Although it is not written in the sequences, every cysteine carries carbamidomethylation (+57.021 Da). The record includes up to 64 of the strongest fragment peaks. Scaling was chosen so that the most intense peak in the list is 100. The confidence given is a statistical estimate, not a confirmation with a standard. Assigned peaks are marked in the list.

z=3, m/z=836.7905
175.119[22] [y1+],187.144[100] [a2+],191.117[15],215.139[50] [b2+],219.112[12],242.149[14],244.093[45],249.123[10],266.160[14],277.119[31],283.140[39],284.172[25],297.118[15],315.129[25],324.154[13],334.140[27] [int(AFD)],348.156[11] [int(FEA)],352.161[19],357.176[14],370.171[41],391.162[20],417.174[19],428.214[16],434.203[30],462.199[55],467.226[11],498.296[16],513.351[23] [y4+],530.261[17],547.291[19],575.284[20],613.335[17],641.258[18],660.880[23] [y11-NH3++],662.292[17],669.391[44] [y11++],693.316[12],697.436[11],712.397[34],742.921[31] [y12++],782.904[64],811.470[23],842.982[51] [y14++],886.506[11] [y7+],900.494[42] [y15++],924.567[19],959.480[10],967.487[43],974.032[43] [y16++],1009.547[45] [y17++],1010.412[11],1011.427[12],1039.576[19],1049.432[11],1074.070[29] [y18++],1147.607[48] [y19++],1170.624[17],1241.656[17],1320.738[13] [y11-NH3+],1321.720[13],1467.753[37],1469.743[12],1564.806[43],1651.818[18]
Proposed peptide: TLFEAFDSIFPPTRPFEKPLR
Match probability: 90%
Chemical formula: C120H178N28O31
Mass error: +11.3 ppm
Intensity explained: 37%
Cleavages seen: 11 of 20
Residues the ladder does not order: T1-L2, S8-I9, P11-R14, P15-E17, K18-L20

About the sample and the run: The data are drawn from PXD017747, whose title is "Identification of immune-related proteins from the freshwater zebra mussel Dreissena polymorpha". The analysed material came from Dreissena polymorpha. Peptides were generated by digestion with trypsin. Analysis was carried out on Q Exactive HF.